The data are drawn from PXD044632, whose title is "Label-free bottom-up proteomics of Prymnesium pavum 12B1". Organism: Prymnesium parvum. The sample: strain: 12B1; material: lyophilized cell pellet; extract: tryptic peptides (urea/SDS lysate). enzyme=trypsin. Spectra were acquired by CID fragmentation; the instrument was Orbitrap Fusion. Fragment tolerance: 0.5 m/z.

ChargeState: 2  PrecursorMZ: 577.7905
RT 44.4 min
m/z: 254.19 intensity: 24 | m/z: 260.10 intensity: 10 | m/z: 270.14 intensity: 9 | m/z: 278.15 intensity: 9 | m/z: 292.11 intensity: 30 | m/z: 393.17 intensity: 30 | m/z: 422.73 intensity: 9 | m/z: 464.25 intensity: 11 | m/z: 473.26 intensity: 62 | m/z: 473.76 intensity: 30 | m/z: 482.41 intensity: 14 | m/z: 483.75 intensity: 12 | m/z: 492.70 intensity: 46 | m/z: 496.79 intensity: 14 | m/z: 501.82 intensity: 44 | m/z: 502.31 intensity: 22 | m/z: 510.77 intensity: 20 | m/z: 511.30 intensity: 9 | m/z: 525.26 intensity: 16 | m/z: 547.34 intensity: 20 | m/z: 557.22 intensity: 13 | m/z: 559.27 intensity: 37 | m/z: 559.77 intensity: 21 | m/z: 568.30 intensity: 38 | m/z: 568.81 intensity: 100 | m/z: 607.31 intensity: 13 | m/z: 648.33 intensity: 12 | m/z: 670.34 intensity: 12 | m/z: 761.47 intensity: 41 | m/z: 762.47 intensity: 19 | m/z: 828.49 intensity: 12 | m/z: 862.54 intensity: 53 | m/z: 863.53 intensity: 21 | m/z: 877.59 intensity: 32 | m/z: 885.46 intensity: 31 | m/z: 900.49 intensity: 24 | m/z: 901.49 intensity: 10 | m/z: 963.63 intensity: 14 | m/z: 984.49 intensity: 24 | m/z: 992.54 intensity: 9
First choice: VAVGSAIHAADGS
Chance of being right: 99%
Modified residues: none
Mass error: -5.5 ppm
Share of listed intensity explained: 31%
Bond coverage: 7 of 12
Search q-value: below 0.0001
Taxon: Prymnesium parvum
Residues whose order the peaks leave open: V1-A2, S5-A6, H8-A10, G12-S13
Annotation:
y3-H2O 260.10
b3 270.14
y3 278.15
y11 2+ 492.70
y6 557.22
parent-H2O 2+ 568.81
y7 670.34
y9 828.49
b10 877.59
y10 885.46
y11 984.49
b11 992.54